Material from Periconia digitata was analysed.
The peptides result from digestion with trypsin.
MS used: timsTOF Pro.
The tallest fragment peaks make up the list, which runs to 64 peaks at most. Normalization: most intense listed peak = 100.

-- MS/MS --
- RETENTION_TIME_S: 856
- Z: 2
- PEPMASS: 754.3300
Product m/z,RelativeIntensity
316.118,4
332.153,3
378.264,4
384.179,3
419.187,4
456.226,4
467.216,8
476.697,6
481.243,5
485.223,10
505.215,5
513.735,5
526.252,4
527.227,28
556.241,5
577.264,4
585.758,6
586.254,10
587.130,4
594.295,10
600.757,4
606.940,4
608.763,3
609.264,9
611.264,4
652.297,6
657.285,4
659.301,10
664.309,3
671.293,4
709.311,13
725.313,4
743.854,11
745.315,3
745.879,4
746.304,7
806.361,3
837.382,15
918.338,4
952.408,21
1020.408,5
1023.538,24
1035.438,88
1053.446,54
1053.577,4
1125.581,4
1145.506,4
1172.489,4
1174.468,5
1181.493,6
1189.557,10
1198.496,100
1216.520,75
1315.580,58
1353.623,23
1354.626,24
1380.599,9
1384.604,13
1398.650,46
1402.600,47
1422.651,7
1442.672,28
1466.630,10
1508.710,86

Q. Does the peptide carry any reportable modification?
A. Modifications to report: none.

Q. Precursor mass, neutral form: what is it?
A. The value is 1506.645 Da, the product of (m/z − 1.00728) and 2.

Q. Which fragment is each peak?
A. 419.187 -> b8++ | 527.227 -> b10++ | 577.264 -> b6-NH3 | 594.295 -> b6 | 608.763 -> b11++ | 671.293 -> y6 | 709.311 -> b7 | 745.315 -> precursor-H2O++ | 837.382 -> b8 | 952.408 -> b9 | 1035.438 -> b10-H2O | 1053.446 -> b10 | 1198.496 -> b11-H2O | 1216.520 -> b11 | 1315.580 -> b12 | 1384.604 -> b13-H2O | 1402.600 -> b13

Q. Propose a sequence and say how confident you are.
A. HGISAQDQDTYVSS
Probability: 99%

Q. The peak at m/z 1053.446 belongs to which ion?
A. The peak at m/z 1053.446 is the ion b10, which here means the first 10 residues (HGISAQDQDT), charge 1+.

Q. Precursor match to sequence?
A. Expected m/z 754.3366; deviation -8.8 ppm.

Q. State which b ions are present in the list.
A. b6, b7, b8, b9, b10, b11, b12 and b13.